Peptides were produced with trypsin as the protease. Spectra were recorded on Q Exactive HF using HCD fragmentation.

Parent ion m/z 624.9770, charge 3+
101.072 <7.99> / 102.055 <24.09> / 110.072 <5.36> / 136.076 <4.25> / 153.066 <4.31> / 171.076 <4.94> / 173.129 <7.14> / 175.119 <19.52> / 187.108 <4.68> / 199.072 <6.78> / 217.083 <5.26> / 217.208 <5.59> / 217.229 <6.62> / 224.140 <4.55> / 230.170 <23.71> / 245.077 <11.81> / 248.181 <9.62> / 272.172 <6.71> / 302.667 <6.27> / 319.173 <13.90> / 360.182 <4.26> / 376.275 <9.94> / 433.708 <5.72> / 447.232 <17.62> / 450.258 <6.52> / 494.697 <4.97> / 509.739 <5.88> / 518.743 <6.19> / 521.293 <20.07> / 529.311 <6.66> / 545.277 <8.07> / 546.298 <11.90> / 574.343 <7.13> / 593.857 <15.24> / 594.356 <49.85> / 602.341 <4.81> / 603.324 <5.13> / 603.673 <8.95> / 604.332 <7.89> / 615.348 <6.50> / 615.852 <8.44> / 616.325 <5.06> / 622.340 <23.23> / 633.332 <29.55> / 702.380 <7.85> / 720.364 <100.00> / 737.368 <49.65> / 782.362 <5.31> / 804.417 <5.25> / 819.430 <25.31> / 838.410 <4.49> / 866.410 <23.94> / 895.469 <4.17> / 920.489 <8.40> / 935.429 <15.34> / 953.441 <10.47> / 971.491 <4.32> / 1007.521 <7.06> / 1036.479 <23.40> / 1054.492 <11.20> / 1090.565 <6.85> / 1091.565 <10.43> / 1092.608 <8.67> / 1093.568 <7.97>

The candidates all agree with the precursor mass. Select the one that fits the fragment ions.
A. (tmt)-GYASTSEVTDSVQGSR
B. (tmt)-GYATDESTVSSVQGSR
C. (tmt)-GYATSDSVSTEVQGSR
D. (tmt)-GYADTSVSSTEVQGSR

B = (tmt)-GYATDESTVSSVQGSR. Counting the matched b and y ions gives 7 for A, 16 for B, 7 for C and 7 for D.

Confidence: very strong
Peak identities: 720.364 = y7, 737.368 = b5, 633.332 = y6, 819.430 = y8, 102.055 = E immonium, 866.410 = b6, 230.170 = intact tag, 1036.479 = b8-H2O, 622.340 = b4, 521.293 = b3, 175.119 = y1, 447.232 = y4, 935.429 = b7-H2O, 319.173 = y3, 546.298 = y5, 245.077 = int DE, 1054.492 = b8, 953.441 = b7, 920.489 = y9, 101.072 = Q immonium, 604.332 = b4-H2O, 1007.521 = y10, 199.072 = int TD-H2O, 450.258 = b2, 217.083 = int TD, 187.108 = int VS, 838.410 = a6, 136.076 = Y immonium